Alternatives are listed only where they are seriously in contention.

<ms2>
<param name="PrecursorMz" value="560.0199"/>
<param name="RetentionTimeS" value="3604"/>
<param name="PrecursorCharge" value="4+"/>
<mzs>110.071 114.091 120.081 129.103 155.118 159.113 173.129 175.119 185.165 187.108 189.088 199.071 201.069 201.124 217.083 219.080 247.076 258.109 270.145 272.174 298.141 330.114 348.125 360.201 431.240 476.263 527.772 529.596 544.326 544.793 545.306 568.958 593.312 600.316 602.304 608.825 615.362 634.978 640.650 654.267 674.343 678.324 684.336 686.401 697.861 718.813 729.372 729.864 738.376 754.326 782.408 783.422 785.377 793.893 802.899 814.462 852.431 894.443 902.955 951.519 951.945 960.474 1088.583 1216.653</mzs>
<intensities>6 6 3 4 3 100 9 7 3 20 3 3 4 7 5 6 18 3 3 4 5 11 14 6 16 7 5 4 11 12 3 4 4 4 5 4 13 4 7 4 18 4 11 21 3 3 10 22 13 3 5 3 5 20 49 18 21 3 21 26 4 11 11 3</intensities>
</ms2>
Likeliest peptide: SVMDTVEQMQHHQAAIAANR
Match probability: 99%
Modifications: none
Molecular formula: C91H149N31O31S2
Monoisotopic mass: 2236.0477 Da
Error: +1.2 ppm
Source protein: Uncharacterized protein (TGME49_236950, A0A125YVX5)
Taxon: Toxoplasma gondii
What each peak is: 175.12 -> y(1); 360.20 -> y(3); 431.24 -> y(4); 544.33 -> y(5); 615.36 -> y(6); 686.40 -> y(7); 814.46 -> y(8); 951.52 -> y(9); 476.26 -> y(9)²⁺; 1088.58 -> y(10); 544.79 -> y(10)²⁺; 1216.65 -> y(11); 608.83 -> y(11)²⁺; 674.34 -> y(12)²⁺; 738.38 -> y(13)²⁺; 802.90 -> y(14)²⁺; 852.43 -> y(15)²⁺; 902.96 -> y(16)²⁺; 602.30 -> y(16)³⁺; 960.47 -> y(17)²⁺; 640.65 -> y(17)³⁺; 684.34 -> y(18)³⁺; 187.11 -> b(2); 600.32 -> y(11)-NH3²⁺; 729.86 -> y(13)-NH3²⁺; 793.89 -> y(14)-H2O²⁺; 894.44 -> y(16)-NH3²⁺; 951.95 -> y(17)-NH3²⁺; 159.11 -> a(2); 173.13 -> TV-CO internal; 189.09 -> DT-CO internal; 199.07 -> DT-H2O internal; 201.12 -> TV internal; 217.08 -> DT internal; 219.08 -> MD-CO internal; 247.08 -> MD internal; 258.11 -> EQ internal; 330.11 -> MDT-H2O internal; 348.13 -> MDT internal; 110.07 -> imm(H)

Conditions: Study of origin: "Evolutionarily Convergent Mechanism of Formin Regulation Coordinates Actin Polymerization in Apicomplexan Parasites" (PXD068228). organism=Toxoplasma gondii ME49. Conditions of this sample: strain: ME49; extract: in-gel tryptic digest. Proteins were cut into peptides with trypsin. The instrument used was Orbitrap Eclipse.